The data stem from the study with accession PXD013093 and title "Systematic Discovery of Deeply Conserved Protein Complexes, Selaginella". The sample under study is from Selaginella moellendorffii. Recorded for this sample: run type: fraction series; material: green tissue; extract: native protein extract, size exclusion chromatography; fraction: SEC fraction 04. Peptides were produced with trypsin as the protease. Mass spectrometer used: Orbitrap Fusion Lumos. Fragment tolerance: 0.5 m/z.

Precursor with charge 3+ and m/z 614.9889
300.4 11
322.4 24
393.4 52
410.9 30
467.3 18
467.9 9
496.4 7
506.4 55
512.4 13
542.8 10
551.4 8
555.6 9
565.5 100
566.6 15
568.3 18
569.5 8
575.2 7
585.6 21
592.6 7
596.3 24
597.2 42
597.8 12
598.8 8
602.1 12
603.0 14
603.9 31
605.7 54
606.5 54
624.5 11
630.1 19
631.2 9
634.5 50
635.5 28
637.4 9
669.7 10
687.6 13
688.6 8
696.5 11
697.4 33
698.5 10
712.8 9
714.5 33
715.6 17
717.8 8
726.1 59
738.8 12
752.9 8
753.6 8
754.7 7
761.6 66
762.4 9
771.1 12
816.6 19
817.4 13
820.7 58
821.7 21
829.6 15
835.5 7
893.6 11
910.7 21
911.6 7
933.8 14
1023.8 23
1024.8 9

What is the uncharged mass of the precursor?
1841.945 Da = 3 × (m/z − 1.00728).

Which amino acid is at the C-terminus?
Residue: arginine (R).

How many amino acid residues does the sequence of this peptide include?
It contains 16 residues.

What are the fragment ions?
m/z 322.4: y2 +FR
m/z 393.4: y3 +A
m/z 506.4: y4 +L
m/z 634.5: y5 +Q
m/z 820.7: y6 +W
m/z 410.9: y6^2+
m/z 933.8: y7 +L
m/z 565.5: y9^2+ +PV
m/z 630.1: y10^2+ +E
m/z 585.6: b6
m/z 714.5: b7 +E
m/z 910.7: b9 +PV
m/z 1023.8: b10 +L
m/z 512.4: b10^2+
m/z 605.7: b11^2+ +W
m/z 669.7: b12^2+ +Q
m/z 726.1: b13^2+ +L
m/z 761.6: b14^2+ +A
m/z 568.3: b6-17
m/z 696.5: b7-18
m/z 697.4: b7-17
m/z 569.5: b6-17 isotope
m/z 698.5: b7-17 isotope
m/z 715.6: b7 isotope
m/z 821.7: y6 isotope
m/z 911.6: b9 isotope
m/z 1024.8: b10 isotope

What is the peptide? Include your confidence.
1. GENGNLEPVLWQLAFR (0.99)

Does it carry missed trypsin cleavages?
There are none.

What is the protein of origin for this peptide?
Uncharacterized protein (SELMODRAFT_159119, D8SX90), residues 285 to 300; the same sequence is also encoded elsewhere (other genes: 1).